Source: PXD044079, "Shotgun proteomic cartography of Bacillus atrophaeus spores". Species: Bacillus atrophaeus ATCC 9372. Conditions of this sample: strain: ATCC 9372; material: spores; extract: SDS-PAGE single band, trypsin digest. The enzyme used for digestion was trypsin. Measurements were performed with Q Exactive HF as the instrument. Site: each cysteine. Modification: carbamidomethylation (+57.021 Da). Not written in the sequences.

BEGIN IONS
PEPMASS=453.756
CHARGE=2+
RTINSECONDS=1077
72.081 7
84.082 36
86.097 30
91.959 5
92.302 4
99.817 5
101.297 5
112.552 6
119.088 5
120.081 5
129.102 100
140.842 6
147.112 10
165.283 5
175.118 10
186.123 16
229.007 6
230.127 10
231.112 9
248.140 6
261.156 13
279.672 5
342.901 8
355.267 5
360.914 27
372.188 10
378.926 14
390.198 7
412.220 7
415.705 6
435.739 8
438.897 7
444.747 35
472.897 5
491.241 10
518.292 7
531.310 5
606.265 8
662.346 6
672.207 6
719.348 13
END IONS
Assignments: 84.082 immonium K-NH3, 86.097 immonium L/I, 120.081 immonium F, 129.102 y1-H2O, 147.112 y1, 248.140 a2, 261.156 y2, 372.188 b3-NH3, 390.198 y3, 444.747 precursor-H2O^2, 518.292 y4
Proposed peptides:
1. QFLKENK, probability 0.65
2. none of these, probability 0.35